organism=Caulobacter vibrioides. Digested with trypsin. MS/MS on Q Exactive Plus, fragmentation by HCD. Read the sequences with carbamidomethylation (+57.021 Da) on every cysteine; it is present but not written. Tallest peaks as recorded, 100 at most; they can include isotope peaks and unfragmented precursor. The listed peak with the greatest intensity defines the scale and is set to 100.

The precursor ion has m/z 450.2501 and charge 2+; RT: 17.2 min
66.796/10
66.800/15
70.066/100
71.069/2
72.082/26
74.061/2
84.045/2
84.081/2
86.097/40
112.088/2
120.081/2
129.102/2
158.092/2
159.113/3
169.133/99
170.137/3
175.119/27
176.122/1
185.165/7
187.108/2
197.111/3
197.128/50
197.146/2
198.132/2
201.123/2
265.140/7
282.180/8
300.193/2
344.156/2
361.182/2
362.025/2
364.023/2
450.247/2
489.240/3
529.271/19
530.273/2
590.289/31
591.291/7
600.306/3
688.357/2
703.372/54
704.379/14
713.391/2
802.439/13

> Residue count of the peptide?
Residues: 9.

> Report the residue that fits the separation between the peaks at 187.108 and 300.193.
A gap of 113.085 fits leucine or isoleucine (L/I), residue mass 113.084.

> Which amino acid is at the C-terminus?
R, that is, arginine.

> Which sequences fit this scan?
VSLAPGAER
Assignment confidence: 95%

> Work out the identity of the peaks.
immonium P = 70.066, immonium P 13C = 71.069, immonium V = 72.082, immonium E-H2O = 84.045, immonium L/I = 86.097, immonium R-NH3 = 112.088, y1-NH3 = 158.092, a2 = 159.113, y1 = 175.119, y1 13C = 176.122, b2 = 187.108, int SL = 201.123, y5++ = 265.140, b3-H2O = 282.180, b3 = 300.193, p++ = 450.247, y5 = 529.271, y5 13C = 530.273, y6 = 600.306, y7 = 713.391

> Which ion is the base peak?
The signal at m/z 70.066 is annotated immonium P: the immonium ion of proline.

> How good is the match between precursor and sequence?
The error is -1.8 ppm relative to the theoretical m/z of 450.2509.

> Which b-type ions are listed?
b2 and b3.

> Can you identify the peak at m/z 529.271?
The peak at m/z 529.271 belongs to y5, i.e. the last 5 residues (PGAER), charge 1+.